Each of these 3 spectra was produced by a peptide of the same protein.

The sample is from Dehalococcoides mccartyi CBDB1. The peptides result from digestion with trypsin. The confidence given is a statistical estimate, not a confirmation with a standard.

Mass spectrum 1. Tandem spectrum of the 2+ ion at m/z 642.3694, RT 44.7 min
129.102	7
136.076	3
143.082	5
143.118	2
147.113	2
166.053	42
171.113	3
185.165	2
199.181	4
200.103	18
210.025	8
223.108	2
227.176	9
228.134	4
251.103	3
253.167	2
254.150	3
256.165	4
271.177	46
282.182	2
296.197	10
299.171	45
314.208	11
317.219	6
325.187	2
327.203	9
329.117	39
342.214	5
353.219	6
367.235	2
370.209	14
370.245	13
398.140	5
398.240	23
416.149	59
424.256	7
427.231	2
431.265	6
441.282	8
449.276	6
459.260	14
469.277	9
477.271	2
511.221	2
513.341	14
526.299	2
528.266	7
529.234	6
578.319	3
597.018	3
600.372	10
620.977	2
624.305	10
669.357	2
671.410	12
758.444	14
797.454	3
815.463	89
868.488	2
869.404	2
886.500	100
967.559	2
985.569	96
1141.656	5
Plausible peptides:
1) AAGVVAGSASPVGLK (99%)
Interpreted peaks:
y_1-H2O	129.102
b_2	143.082
internal VA-CO	143.118
y_1	147.113
internal VA	171.113
b_3	200.103
internal AGV	228.134
internal PVG	254.150
internal GVV	256.165
a_4	271.177
b_4	299.171
y_3	317.219
y_7-H2O^2+	327.203
internal PVGL	367.235
a_5	370.245
b_5	398.240
a_6	441.282
b_6	469.277
y_5	513.341
b_7	526.299
y_6	600.372
y_7	671.410
y_8	758.444
y_9-H2O	797.454
y_9	815.463
y_10-H2O	868.488
y_10	886.500
y_11-H2O	967.559
y_11	985.569
y_13	1141.656

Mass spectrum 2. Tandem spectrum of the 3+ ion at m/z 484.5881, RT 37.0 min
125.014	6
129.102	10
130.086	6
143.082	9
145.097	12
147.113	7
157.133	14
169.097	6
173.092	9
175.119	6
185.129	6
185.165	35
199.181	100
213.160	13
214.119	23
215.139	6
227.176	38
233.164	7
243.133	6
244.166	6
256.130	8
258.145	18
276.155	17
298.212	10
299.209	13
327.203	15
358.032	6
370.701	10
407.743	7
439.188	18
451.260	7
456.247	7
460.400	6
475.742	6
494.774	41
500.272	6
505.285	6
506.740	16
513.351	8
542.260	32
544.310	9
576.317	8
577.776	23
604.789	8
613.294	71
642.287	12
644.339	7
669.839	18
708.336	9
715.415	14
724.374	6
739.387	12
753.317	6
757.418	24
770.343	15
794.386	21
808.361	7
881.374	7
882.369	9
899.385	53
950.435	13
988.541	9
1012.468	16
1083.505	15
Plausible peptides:
1) LLAAAIEQNHDEK (99%)
Interpreted peaks:
y_1-H2O	129.102
y_1-NH3	130.086
internal AA	143.082
y_1	147.113
internal LA-CO	157.133
internal LA	185.129
a_2	199.181
internal AAA	214.119
internal IE-CO	215.139
b_2	227.176
internal IE	243.133
y_2-H2O	258.145
y_2	276.155
b_3	298.212
internal LAAA	327.203
y_8^2+	506.740
y_9^2+	542.260
y_10^2+	577.776
y_11^2+	613.294
y_5	642.287
y_12^2+	669.839
y_6-NH3	753.317
y_6	770.343
y_7-H2O	881.374
y_7	899.385
y_8	1012.468
y_9	1083.505

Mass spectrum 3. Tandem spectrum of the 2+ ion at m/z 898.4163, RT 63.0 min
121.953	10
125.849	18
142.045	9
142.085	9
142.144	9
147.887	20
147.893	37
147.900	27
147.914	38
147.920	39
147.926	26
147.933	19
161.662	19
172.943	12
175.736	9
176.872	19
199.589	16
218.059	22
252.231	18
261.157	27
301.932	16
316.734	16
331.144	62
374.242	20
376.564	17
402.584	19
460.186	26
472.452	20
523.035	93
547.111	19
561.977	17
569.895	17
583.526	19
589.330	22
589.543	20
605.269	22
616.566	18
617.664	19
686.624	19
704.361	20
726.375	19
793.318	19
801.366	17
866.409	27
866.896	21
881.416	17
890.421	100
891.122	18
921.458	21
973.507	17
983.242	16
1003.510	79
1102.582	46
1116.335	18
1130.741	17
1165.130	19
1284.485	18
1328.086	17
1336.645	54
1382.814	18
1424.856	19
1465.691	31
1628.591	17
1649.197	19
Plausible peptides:
1) C(+57.02)GLESM(+15.99)VIDADSGAIGGK (99%)
Interpreted peaks:
b_2	218.059
y_3	261.157
b_3	331.144
y_4	374.242
b_4	460.186
y_7	589.330
y_8	704.361
b_7	793.318
y_10	890.421
y_11	1003.510
y_12	1102.582
y_14	1336.645
y_15	1465.691

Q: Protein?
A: Proline--tRNA ligase (proS, Q3ZZD0).

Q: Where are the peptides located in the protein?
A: CGLESMVIDADSGAIGGK (188-205), AAGVVAGSASPVGLK (323-337), LLAAAIEQNHDEK (445-457).

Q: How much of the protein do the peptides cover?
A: Coverage by residue: 46 of 569 (8%).